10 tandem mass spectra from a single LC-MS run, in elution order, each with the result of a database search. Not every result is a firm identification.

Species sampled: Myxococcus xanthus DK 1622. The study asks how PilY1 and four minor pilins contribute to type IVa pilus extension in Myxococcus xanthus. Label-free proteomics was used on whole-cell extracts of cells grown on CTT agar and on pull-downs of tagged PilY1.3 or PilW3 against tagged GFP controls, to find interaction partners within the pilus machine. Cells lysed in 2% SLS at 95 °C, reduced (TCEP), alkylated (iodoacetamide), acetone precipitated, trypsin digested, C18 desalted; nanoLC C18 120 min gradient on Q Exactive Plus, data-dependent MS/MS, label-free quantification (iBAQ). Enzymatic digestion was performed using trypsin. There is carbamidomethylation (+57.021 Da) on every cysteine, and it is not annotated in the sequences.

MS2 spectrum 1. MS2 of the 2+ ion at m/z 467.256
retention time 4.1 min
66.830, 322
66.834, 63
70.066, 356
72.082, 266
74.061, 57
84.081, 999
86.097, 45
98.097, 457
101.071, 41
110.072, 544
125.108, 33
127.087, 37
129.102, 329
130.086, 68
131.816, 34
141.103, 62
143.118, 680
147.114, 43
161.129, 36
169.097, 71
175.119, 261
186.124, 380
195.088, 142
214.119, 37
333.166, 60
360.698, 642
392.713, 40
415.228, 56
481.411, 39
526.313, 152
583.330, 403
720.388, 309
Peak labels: imm(V) at 72.08, imm(T) at 74.06, imm(L/I) at 86.10, imm(H) at 110.07, y1 at 175.12, a2 at 186.12, internal HG at 195.09, b2 at 214.12, b3-18 at 333.17, y6^2 at 360.70, y4 at 526.31, y5 at 583.33, y6 at 720.39
Hits:
- NVHGHITR (confidence 0.98)

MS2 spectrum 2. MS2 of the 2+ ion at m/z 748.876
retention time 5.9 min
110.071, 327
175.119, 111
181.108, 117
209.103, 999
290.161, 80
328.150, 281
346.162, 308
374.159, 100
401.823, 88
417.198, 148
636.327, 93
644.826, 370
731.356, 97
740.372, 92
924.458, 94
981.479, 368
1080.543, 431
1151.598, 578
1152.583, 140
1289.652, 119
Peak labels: imm(H) at 110.07, y1 at 175.12, a2 at 181.11, b2 at 209.10, b3-18 at 328.15, b3 at 346.16, b4 at 417.20, y12-17^2 at 636.33, y12^2 at 644.83, prec-17^2 at 740.37, y8 at 924.46, y9 at 981.48, y10 at 1080.54, y11 at 1151.60
Hits:
- AHHAVGNLHQAADR (confidence 0.90)

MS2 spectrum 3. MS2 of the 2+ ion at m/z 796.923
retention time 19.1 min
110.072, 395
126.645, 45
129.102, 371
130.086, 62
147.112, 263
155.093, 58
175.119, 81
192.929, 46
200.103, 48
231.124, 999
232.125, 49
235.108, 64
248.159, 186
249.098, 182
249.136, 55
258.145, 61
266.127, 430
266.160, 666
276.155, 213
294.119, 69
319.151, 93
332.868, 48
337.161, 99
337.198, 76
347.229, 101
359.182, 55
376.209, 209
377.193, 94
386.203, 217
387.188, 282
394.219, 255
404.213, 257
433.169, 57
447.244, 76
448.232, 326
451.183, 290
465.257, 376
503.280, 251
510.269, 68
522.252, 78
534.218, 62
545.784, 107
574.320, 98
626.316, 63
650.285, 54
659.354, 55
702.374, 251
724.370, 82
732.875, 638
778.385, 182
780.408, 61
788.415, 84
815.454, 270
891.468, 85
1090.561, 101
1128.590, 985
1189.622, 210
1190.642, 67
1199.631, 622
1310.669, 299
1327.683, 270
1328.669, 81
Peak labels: imm(H) at 110.07, y1-18 at 129.10, y1-17 at 130.09, y1 at 147.11, internal QA at 200.10, b2-17 at 249.14, y2-18 at 258.15, internal HQ at 266.13, b2 at 266.16, y2 at 276.16, internal HQA at 337.16, b3-18 at 376.21, b3-17 at 377.19, y3-18 at 386.20, y3-17 at 387.19, b3 at 394.22, y3 at 404.21, b4-18 at 447.24, b4-17 at 448.23, b4 at 465.26, y4 at 503.28, b10^2 at 510.27, b11^2 at 545.78, y5 at 574.32, b13^2 at 659.35, y7 at 702.37, y14-17^2 at 724.37, y14^2 at 732.88, b7 at 778.39, prec-17^2 at 788.42, y8 at 815.45, b8 at 891.47, b11 at 1090.56, y11 at 1128.59, b12 at 1189.62, y12 at 1199.63, y13-17 at 1310.67, y13 at 1327.68
Hits:
- KHQAPTDIGAAVQEK (confidence 0.99)

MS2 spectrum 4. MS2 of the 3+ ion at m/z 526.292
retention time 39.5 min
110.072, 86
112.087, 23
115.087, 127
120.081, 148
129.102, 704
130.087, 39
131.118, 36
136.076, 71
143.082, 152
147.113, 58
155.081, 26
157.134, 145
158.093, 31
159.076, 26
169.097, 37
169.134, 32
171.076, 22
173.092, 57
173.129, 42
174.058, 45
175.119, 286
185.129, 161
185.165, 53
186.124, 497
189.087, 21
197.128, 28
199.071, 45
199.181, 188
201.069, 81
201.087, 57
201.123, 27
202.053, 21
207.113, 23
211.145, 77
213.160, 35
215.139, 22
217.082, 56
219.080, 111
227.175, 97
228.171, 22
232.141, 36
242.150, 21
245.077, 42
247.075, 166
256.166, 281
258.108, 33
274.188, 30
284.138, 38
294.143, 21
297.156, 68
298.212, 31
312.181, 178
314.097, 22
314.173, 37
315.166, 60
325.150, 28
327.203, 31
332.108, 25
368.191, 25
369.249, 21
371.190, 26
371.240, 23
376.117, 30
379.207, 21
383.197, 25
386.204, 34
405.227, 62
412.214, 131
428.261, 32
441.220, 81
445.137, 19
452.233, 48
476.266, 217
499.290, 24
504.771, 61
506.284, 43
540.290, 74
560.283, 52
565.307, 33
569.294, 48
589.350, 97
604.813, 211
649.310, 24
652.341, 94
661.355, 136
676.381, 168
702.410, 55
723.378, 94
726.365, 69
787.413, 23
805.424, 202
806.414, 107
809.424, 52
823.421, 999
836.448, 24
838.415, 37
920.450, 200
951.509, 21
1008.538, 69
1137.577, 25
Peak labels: imm(H) at 110.07, imm(R-17) at 112.09, a2 at 115.09, b2 at 143.08, internal AI-28 at 157.13, y1-17 at 158.09, internal AE-28 at 173.09, y1 at 175.12, internal AI at 185.13, internal GK at 186.12, internal IL-28 at 199.18, internal AE at 201.09, internal IL at 227.18, a3 at 228.17, b3 at 256.17, internal AEG at 258.11, internal PW at 284.14, internal EGK-18 at 297.16, internal AIL at 298.21, y2 at 312.18, internal LAE at 314.17, internal EGK at 315.17, b4 at 369.25, internal LAEG at 371.19, internal AEGK at 386.20, y6^2 at 412.21, y3 at 441.22, y7^2 at 476.27, y8^2 at 504.77, y4 at 540.29, y9-18^2 at 560.28, y9^2 at 569.29, y10^2 at 604.81, internal PWVEH at 649.31, y11^2 at 661.36, y5 at 726.37, y6 at 823.42, y7 at 951.51, y8 at 1008.54, y9 at 1137.58
Hits:
- AAILAEGKPWVEHR (confidence 0.99)

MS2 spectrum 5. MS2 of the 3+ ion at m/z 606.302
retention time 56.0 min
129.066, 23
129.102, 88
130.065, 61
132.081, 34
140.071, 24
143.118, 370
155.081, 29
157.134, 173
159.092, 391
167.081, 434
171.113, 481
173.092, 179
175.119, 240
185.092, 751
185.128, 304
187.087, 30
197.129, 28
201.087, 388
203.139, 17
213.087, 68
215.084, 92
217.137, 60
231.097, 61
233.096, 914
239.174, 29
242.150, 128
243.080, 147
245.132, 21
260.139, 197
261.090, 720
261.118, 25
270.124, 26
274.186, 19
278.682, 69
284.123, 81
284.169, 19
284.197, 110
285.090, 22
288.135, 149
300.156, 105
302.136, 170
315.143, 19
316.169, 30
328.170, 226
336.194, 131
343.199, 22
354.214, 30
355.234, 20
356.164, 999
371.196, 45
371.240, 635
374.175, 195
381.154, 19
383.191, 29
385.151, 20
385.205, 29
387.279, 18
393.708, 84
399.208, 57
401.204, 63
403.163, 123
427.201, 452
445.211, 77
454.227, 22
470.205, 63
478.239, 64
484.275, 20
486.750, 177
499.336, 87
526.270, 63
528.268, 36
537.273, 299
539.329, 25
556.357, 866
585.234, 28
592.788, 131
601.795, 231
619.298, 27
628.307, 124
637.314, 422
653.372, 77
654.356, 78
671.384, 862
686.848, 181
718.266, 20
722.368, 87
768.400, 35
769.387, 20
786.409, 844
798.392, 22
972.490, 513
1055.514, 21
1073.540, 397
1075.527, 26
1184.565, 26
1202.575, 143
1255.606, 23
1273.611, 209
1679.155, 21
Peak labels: y1 at 175.12, b2 at 242.15, a3 at 343.20, b3 at 371.20, b10 at 1184.57
Hits:
- QLEQQVSELEEEVTR (confidence 0.80)

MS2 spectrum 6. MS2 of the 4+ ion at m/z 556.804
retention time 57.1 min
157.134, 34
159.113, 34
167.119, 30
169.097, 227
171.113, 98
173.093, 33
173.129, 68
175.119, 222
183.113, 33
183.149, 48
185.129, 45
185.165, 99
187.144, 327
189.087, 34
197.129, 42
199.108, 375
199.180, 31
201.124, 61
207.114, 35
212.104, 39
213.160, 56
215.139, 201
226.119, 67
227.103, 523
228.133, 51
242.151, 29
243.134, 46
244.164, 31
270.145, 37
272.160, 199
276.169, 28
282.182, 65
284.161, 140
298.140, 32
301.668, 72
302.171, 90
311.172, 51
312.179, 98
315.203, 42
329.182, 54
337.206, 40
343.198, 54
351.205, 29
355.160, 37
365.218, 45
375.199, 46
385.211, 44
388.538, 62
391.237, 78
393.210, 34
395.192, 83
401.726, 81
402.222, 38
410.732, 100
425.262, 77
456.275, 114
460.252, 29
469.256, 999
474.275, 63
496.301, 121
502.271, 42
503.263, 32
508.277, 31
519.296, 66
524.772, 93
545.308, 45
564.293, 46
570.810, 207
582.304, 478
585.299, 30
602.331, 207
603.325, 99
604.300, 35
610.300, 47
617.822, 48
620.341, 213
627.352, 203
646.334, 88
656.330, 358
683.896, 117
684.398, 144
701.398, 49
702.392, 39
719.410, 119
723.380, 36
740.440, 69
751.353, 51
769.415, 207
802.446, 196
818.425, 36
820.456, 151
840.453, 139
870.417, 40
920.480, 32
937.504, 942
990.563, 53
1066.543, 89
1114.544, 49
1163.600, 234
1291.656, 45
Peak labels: internal AI-28 at 157.13, internal AP at 169.10, internal LG at 171.11, internal TV-28 at 173.13, y1 at 175.12, internal TV-18 at 183.11, internal AI at 185.13, internal TL-28 at 187.14, internal TL-18 at 197.13, internal PE-28 at 199.11, internal TV at 201.12, internal TL at 215.14, internal GAP at 226.12, internal PE at 227.10, internal VQ at 228.13, internal LGA at 242.15, internal TLG at 272.16, internal PAI at 282.18, internal TVT-18 at 284.16, internal APE at 298.14, b5-18^2 at 301.67, internal TVT at 302.17, internal VQT-18 at 311.17, y2 at 312.18, internal VQT at 329.18, internal TLGA at 343.20, b6-18^2 at 351.21, internal GAPE at 355.16, y6^2 at 385.21, y10^3 at 388.54, b3 at 391.24, internal APEP at 395.19, b7-18^2 at 401.73, b7-17^2 at 402.22, b7^2 at 410.73, y3 at 425.26, y8^2 at 469.26, y4 at 496.30, b4-17 at 502.27, internal PEPAI at 508.28, b4 at 519.30, y9-18^2 at 524.77, y10^2 at 582.30, b5-18 at 602.33, y11^2 at 617.82, b5 at 620.34, y12^2 at 646.33, y5 at 656.33, b6-18 at 701.40, b6 at 719.41, y6 at 769.42, b7-18 at 802.45, b7 at 820.46, y7 at 840.45, y8-17 at 920.48, y8 at 937.50, b9 at 990.56, y9 at 1066.54, y10 at 1163.60, y12 at 1291.66
Hits:
- KYVQTVTLGAPEPAICALHR (confidence 0.99)

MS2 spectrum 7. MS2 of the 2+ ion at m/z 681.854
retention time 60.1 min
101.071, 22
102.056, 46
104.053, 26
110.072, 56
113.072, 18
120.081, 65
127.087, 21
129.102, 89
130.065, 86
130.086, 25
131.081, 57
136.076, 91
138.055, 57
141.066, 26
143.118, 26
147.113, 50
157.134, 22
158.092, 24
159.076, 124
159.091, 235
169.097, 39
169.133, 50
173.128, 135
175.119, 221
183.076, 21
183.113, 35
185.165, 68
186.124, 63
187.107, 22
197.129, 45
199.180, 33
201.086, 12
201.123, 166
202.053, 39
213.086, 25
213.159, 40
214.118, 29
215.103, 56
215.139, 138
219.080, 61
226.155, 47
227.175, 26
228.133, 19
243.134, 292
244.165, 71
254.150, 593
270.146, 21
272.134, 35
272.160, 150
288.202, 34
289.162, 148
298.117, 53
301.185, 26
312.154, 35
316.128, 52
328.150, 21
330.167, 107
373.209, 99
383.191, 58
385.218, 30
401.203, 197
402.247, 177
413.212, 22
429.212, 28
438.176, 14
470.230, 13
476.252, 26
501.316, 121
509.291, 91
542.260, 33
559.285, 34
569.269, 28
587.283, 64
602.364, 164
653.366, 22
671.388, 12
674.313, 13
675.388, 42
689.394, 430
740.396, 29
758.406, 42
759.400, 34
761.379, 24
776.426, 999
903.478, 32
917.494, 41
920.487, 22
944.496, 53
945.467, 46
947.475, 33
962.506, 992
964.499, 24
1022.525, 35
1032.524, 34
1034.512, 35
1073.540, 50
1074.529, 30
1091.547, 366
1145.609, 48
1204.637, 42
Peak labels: imm(E) at 102.06, a2 at 131.08, b2-18 at 141.07, y1-17 at 158.09, b2 at 159.08, imm(W) at 159.09, internal SL-28 at 173.13, y1 at 175.12, internal SL-18 at 183.11, internal VL-28 at 185.17, internal SL at 201.12, internal VL at 213.16, internal LE-28 at 215.14, internal LN at 228.13, internal LE at 243.13, a3 at 244.17, b3-18 at 254.15, y2-17 at 272.13, b3 at 272.16, y2 at 289.16, internal EW-18 at 298.12, internal SLE-18 at 312.15, internal EW at 316.13, internal SLE at 330.17, a4 at 373.21, b4-18 at 383.19, y3-17 at 385.22, b4 at 401.20, y3 at 402.25, internal LEW at 429.21, y4 at 501.32, a5 at 559.29, b5-18 at 569.27, b5 at 587.28, y5 at 602.36, y6-18 at 671.39, b6 at 674.31, y6 at 689.39, y7-17 at 759.40, y7 at 776.43, y8-18 at 944.50, y8 at 962.51, y9-18 at 1073.54, y9 at 1091.55, y10 at 1204.64
Hits:
- ASLEWSSTVLNR (confidence 0.50)
- ASIEWSSTVLNR (confidence 0.50)
Mass alone cannot separate the I and L versions.

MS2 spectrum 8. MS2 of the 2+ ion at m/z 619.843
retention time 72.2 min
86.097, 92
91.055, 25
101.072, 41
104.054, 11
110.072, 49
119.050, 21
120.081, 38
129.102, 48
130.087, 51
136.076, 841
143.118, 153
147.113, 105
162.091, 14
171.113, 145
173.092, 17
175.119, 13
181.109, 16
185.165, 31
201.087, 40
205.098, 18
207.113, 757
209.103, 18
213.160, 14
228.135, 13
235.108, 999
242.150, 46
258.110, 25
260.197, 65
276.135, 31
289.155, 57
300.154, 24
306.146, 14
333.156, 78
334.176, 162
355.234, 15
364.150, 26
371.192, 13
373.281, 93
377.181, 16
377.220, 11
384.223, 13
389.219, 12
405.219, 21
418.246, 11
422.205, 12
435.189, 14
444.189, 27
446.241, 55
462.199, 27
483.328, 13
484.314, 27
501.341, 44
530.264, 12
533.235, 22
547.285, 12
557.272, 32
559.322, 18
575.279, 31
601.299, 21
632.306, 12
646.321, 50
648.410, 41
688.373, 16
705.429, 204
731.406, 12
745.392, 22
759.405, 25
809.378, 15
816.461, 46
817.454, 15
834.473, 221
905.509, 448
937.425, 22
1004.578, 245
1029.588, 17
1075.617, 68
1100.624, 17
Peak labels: imm(L/I) at 86.10, imm(Q) at 101.07, imm(F) at 120.08, y1-18 at 129.10, y1-17 at 130.09, imm(Y) at 136.08, internal AV-28 at 143.12, y1 at 147.11, internal AV at 171.11, internal AE-28 at 173.09, internal AE at 201.09, internal GF at 205.10, a2 at 207.11, b2 at 235.11, internal QL at 242.15, internal AEG at 258.11, y2 at 260.20, internal FQ at 276.14, internal VAE at 300.15, internal GFQ at 333.16, b3 at 334.18, internal QLL at 355.23, internal AVAE at 371.19, y3 at 373.28, internal FQL at 389.22, internal GFQL at 446.24, internal EGFQ at 462.20, y4-18 at 483.33, y4-17 at 484.31, y4 at 501.34, y5 at 648.41, y6 at 705.43, y7-18 at 816.46, y7-17 at 817.45, y7 at 834.47, y8 at 905.51, y9 at 1004.58, y10 at 1075.62
Hits:
- YAVAEGFQLLK (confidence 0.99)

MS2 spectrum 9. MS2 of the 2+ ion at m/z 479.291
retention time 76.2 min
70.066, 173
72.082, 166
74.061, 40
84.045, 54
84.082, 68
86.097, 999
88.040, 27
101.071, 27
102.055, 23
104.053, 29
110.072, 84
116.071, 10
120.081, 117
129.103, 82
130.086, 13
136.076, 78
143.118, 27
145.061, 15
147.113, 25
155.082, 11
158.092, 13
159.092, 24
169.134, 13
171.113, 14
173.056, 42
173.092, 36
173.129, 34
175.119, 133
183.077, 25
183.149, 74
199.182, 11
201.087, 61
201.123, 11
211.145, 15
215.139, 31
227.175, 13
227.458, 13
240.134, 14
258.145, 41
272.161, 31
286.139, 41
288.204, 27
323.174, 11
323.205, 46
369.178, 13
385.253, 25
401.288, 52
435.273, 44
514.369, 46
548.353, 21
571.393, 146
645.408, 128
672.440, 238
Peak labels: imm(T) at 74.06, imm(L/I) at 86.10, a1 at 88.04, internal GL-28 at 143.12, a2 at 145.06, y1-17 at 158.09, internal GL at 171.11, b2 at 173.06, y1 at 175.12, internal LL-28 at 199.18, internal LT at 215.14, internal LL at 227.18, a3 at 258.15, internal GLT at 272.16, b3 at 286.14, y2 at 288.20, b4-18 at 369.18, y3 at 401.29, y4 at 514.37, y5 at 571.39, y6 at 672.44
Hits:
- DGLTGLLLR (confidence 0.99)

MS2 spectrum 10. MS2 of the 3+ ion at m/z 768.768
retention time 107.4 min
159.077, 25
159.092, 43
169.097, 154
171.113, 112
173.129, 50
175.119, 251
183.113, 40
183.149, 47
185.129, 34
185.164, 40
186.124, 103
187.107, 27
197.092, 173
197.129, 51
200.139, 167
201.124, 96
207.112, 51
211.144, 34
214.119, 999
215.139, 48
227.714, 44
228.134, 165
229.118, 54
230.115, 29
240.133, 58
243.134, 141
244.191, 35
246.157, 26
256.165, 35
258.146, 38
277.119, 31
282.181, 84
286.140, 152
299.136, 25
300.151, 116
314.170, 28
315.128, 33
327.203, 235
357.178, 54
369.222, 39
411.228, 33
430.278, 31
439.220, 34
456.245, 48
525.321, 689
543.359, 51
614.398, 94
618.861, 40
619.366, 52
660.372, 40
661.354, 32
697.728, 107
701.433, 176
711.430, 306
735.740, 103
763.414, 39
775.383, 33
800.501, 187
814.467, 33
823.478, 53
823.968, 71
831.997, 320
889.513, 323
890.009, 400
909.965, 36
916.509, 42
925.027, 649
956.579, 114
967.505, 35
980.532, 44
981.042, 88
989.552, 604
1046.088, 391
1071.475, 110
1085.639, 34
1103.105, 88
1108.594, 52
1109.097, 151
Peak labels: internal IG at 171.11, y1 at 175.12, internal AL at 185.13, a2 at 186.12, b2-17 at 197.09, internal NL-28 at 200.14, b2 at 214.12, internal LE-28 at 215.14, internal NL at 228.13, internal LE at 243.13, internal LEA at 314.17, internal ADQ at 315.13, b3 at 327.20, internal NLE at 357.18, b4-17 at 439.22, b4 at 456.25, y10^2 at 618.86, y10^2 13C at 619.37, y18^3 at 697.73, y12^2 at 711.43, y19^3 at 735.74, y14-17^2 at 823.48, y14^2 at 832.00, y15^2 at 889.51, y15^2 13C at 890.01, y16-17^2 at 916.51, y16^2 at 925.03, y17-18^2 at 980.53, y17-17^2 at 981.04, y17^2 at 989.55, y18^2 at 1046.09, y19^2 at 1103.11
Hits:
- VNLEADQIGKYVARLFALQR (confidence 0.90)